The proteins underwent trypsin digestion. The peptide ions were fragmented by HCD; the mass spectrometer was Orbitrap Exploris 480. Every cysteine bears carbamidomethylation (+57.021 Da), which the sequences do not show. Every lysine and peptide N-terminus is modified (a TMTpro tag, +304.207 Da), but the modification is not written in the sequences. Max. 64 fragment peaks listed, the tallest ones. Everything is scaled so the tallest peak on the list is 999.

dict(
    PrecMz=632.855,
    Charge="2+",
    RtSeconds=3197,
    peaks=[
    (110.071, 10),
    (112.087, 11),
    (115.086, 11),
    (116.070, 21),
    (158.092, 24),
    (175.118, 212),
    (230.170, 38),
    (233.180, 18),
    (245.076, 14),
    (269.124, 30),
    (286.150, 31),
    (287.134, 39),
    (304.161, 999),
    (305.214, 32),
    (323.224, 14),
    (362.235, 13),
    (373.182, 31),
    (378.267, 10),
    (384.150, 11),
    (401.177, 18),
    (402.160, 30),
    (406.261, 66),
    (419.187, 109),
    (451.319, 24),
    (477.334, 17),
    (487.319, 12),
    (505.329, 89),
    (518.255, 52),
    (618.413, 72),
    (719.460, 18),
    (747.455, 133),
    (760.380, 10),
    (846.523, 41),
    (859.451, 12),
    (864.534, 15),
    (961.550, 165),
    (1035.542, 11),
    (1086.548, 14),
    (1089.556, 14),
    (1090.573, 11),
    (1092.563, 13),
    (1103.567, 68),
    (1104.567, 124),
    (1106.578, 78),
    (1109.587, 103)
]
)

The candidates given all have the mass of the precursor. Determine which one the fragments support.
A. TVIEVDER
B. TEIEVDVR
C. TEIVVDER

Answer A: TVIEVDER. Matching the b and y ions to the spectrum gives 12 for A, 3 for B and 9 for C.

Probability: 0.99
Labelled peaks: 175.12 = y1 +R | 304.16 = y2 +E | 419.19 = y3 +D | 518.26 = y4 +V | 760.38 = y6 +IE | 859.45 = y7 +V | 406.26 = b1 +T | 505.33 = b2 +V | 618.41 = b3 +I | 747.46 = b4 +E | 846.52 = b5 +V | 961.55 = b6 +D | 158.09 = y1-NH3 | 286.15 = y2-H2O | 287.13 = y2-NH3 | 401.18 = y3-H2O | 402.16 = y3-NH3 | 487.32 = b2-H2O | 378.27 = a1 | 477.33 = a2 | 719.46 = a4 | 245.08 = int. DE | 112.09 = imm R-NH3 | 305.21 = intact tag